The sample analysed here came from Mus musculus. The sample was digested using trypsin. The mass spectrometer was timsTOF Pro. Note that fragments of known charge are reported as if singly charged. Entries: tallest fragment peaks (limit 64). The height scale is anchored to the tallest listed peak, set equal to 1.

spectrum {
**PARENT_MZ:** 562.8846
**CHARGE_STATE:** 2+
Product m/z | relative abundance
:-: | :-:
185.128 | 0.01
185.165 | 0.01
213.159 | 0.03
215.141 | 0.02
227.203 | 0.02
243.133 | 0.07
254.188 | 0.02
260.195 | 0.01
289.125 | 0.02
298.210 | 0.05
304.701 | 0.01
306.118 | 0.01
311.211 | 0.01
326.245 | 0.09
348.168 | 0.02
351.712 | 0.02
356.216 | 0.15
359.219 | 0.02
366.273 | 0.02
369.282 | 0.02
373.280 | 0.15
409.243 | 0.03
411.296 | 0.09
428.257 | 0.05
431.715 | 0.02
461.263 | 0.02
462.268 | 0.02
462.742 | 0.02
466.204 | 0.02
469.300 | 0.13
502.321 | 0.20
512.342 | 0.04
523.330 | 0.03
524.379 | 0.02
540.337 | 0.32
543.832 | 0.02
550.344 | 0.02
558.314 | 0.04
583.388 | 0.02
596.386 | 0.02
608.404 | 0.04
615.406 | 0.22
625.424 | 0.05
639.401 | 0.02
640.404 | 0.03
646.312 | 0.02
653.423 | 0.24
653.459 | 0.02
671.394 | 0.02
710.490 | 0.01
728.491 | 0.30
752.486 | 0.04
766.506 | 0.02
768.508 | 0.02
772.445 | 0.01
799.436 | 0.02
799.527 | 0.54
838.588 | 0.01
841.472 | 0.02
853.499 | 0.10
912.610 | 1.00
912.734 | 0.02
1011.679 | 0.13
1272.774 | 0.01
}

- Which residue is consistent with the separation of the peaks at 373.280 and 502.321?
  Gap: 129.041 | Match: glutamate (E) | Residue mass: 129.043

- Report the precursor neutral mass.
  1123.755 Da, obtained as 2 × (m/z − 1.00728).

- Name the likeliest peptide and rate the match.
  IVLAILELLK
Confidence: 99%
Competing matches: none found

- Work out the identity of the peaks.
  y2 = 260.195 | y3 = 373.280 | y4 = 502.321 | y5 = 615.406 | y6 = 728.491 | y7 = 799.527 | y8 = 912.610 | y9 = 1011.679 | b2 = 213.159 | b3 = 326.245 | b7 = 752.486 | a2 = 185.165 | int. LA = 185.128 | int. LE = 243.133 | int. LAI = 298.210 | int. ILE = 356.216 | int. LAIL = 411.296 | int. ILEL = 469.300

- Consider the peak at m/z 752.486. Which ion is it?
  The peak at m/z 752.486 is b7: the first 7 residues (IVLAILE), charge 1+.

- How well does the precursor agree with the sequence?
  Taking 562.8863 as the calculated m/z, the error equals -3.0 ppm.